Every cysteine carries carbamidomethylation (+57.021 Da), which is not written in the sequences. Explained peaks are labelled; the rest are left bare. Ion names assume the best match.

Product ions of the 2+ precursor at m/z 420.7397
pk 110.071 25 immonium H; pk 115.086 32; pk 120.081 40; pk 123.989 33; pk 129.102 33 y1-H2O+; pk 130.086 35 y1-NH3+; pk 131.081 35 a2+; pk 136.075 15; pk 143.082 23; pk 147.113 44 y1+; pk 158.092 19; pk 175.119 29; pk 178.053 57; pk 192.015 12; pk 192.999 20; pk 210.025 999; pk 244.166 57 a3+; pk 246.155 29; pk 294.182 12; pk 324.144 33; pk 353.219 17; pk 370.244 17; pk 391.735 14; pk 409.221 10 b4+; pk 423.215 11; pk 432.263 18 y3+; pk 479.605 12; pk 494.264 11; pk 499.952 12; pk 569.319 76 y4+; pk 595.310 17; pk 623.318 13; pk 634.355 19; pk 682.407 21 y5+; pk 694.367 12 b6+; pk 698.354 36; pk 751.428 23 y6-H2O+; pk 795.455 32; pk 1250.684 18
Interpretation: ASLHVWK
Probability: 0.95
Other possibilities: nothing close
PTMs: none
Elemental formula: C40H61N11O9
Monoisotopic mass: 839.4654 Da
Precursor error: -0.6 ppm
Explained intensity: 20%
Cleavages seen: 4 of 6
Protein: Stalled ribosome sensor GCN1 (GCN1, Q92616)
Species: Homo sapiens
Neutral mass: 839.465 Da
Termini: one end was not made by the enzyme
Residues whose order the peaks leave open: A1-S2, V5-W6

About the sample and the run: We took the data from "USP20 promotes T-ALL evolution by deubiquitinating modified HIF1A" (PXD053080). Species sampled: Homo sapiens. Conditions of this sample: material: cell lysate immunoprecipitate; genotype: USP20-Flag overexpression; treatment: control IgG pull-down. Peptides were generated by digestion with trypsin. Measurements were performed with Orbitrap Exploris 480 as the instrument. Fragments with a clear isotope pattern were recalculated as singly charged ions.